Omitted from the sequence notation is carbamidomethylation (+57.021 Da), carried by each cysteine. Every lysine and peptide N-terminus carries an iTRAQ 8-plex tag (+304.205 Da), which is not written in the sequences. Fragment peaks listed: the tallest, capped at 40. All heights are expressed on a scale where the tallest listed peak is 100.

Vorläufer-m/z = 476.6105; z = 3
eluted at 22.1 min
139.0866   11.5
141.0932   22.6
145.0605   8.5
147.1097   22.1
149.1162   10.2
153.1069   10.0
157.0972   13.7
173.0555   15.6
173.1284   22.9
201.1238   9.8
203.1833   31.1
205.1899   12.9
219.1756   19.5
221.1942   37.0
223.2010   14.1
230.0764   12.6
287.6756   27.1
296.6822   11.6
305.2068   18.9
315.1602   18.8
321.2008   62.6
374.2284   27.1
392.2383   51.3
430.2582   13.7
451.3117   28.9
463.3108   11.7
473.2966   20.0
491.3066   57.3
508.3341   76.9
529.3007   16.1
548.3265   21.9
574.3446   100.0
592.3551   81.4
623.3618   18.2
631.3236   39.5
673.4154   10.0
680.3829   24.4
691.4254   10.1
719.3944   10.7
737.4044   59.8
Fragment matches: y1 +K = 451.31, y2 +G = 508.33, y3 +D = 623.36, y4 +G = 680.38, y5 +G = 737.40, b1 +S = 392.24, b2 +V = 491.31, b3 +T = 592.36, b4 +V = 691.43, y5-H2O = 719.39, b2-H2O = 473.30, b3-H2O = 574.34, b4-H2O = 673.42, a2 = 463.31, int. GD-CO = 145.06, int. VG = 157.10, int. GD = 173.06, int. GGD = 230.08
Ranking:
#1 SVTVGGDGK: probable, 90%
Error: -10.1 ppm; Bond coverage: 8 of 8; Neutral mass: 1426.810 Da; Residues the ladder does not order: none

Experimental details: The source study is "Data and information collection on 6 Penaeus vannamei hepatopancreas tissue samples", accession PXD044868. The sample was taken from Penaeus vannamei. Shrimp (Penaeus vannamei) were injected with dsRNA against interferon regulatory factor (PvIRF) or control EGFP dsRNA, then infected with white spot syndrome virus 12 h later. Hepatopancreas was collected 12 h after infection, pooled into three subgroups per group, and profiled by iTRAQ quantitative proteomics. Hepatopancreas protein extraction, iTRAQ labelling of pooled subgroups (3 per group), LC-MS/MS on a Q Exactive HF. Enzyme: trypsin. The measurements were made on Q Exactive HF.